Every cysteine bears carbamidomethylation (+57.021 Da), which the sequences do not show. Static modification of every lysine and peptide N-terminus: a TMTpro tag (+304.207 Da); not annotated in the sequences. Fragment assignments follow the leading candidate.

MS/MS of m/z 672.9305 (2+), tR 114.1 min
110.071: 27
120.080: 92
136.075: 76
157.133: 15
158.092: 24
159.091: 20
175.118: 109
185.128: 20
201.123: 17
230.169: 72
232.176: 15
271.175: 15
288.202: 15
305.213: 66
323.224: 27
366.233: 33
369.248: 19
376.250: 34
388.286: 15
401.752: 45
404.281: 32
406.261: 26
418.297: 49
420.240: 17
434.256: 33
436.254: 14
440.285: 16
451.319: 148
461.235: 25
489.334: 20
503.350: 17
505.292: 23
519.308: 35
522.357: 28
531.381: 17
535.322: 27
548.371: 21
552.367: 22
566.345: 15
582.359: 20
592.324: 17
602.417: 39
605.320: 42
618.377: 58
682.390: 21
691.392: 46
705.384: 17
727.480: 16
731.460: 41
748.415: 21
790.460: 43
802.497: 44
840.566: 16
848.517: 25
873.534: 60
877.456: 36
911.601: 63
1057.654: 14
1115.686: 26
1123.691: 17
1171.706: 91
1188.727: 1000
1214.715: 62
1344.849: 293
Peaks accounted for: y1 +R (175.118) | y2 +L (288.202) | y7 (727.480) | y8 +L (840.566) | y9 +A (911.601) | b1 +E (434.256) | b2 +A (505.292) | b3 +L (618.377) | b4 +L (731.460) | b5 +A (802.497) | b6 +A (873.534) | b8 +LA (1057.654) | y1-NH3 (158.092) | y2-NH3 (271.175) | a1 (406.261) | prec (1344.849) | cleaved tag (305.213)
Ranking:
1. EALLAALALR [99%]
Modifications: only the fixed ones | Theoretical neutral mass: 1343.8461 Da | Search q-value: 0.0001 | Neutral mass: 1343.846 Da

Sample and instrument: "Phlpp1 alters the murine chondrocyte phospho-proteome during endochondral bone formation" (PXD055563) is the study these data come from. Taxonomy: Mus musculus. Recorded for this sample: material: chondrocytes; extract: total protein (unenriched); fraction: 10. The digestion used trypsin. MS instrument: Orbitrap Fusion Lumos.